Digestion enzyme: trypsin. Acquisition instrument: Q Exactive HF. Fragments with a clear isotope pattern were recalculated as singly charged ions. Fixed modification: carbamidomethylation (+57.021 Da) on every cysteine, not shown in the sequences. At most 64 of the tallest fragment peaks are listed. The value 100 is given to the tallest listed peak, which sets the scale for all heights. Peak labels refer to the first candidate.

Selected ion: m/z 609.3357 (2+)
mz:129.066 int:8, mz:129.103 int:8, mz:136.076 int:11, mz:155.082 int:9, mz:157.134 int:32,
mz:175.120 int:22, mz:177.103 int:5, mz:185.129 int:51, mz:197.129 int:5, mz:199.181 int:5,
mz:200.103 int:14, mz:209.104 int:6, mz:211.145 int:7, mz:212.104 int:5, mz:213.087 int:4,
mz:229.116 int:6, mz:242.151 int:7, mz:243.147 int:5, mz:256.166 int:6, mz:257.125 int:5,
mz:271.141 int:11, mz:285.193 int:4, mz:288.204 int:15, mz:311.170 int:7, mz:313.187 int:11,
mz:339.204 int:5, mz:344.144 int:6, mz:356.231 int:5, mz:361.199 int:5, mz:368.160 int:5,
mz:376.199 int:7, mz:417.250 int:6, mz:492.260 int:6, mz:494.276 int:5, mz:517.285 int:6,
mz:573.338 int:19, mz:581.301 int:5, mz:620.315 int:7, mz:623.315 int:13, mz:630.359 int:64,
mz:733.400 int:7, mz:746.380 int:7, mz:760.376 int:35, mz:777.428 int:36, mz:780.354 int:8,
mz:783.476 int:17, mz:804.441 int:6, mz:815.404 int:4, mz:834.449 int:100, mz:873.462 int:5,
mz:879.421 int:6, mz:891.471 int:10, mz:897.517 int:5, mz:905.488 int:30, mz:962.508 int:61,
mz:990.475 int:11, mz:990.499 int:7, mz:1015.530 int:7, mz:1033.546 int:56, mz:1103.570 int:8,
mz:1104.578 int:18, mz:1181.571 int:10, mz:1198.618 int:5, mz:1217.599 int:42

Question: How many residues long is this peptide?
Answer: Residues: 13.

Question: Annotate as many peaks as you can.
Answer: 129.07 internal AG, 157.13 a(2), 175.12 y(1), 185.13 b(2), 200.10 internal AAG, 256.17 b(3), 257.13 internal AGAG, 271.14 internal AAGA, 285.19 a(4), 288.20 y(2), 313.19 b(4), 417.25 y(3), 573.34 y(5), 630.36 y(6), 777.43 y(7), 834.45 y(8), 905.49 y(9), 962.51 y(10), 1015.53 y(11)-H2O, 1033.55 y(11), 1104.58 y(12)

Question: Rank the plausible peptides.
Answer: {"LAAGAGFGGVELR": "99%"}

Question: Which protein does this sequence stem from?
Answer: 3-dehydroshikimate dehydratase (asbF, A0ABY3Z6R1), residues 9 to 21.

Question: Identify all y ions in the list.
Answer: y1, y2, y3, y5, y6, y7, y8, y9, y10, y11 and y12.

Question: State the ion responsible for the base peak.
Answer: The ion y(8) accounts for m/z 834.449: the last 8 residues (GFGGVELR), charge 1+.